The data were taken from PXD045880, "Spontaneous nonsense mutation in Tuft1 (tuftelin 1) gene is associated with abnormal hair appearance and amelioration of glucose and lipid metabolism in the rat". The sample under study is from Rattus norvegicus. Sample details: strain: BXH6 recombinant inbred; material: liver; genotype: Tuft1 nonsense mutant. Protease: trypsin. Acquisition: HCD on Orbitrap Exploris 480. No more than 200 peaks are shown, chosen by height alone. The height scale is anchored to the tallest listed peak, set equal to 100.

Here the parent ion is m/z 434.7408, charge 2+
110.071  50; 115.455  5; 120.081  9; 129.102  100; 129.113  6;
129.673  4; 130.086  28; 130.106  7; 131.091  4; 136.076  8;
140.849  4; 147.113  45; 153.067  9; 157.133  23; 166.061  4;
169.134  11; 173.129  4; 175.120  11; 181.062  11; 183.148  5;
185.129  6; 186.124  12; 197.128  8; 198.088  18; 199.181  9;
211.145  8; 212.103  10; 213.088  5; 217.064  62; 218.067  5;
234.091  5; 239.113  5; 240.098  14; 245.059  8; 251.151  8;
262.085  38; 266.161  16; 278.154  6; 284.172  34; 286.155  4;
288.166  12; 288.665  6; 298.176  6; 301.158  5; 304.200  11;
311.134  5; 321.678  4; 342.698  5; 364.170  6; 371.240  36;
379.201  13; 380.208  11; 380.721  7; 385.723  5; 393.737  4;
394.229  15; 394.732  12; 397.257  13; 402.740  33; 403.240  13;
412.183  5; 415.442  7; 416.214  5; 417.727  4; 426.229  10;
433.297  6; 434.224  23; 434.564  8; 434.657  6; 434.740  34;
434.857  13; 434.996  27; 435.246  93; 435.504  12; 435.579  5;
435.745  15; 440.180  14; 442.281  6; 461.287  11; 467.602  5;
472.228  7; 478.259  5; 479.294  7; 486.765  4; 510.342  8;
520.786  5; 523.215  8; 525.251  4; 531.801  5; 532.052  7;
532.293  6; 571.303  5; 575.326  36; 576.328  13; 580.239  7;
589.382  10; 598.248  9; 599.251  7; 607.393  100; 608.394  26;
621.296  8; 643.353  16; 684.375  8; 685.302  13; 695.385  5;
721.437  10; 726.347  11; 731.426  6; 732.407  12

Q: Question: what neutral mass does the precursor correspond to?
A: Take the m/z, subtract 1.00728, multiply what remains by 2, and you get 867.467 Da.

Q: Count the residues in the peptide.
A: Its length is 7 residues.

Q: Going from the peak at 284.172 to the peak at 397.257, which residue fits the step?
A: The spacing comes out at 113.085. That corresponds to leucine or isoleucine (L/I), residue mass 113.084.

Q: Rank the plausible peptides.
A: M[Oxidation]NPIIHK
Posterior probability: 0.99
Other possibilities: n/a

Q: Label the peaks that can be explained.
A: {"607.393": "y5", "129.102": "y1-H2O", "110.071": "immonium H", "147.113": "y1", "262.085": "b2", "284.172": "y2", "434.740": "parent++", "402.740": "parent-CH4SO++", "130.086": "y1-NH3", "608.394": "y5 isotope", "198.088": "b2-CH4SO", "266.161": "y2-H2O", "397.257": "y3", "403.240": "parent-CH4SO++ isotope", "304.200": "y5++", "461.287": "int. PIIH", "721.437": "y6", "426.229": "parent-NH3++", "245.059": "b2-NH3", "510.342": "y4", "472.228": "b4", "234.091": "a2", "131.091": "y1-NH3 isotope"}

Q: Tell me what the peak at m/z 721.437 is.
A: Assignment for m/z 721.437: y6, i.e. the last 6 residues (NPIIHK), charge 1+.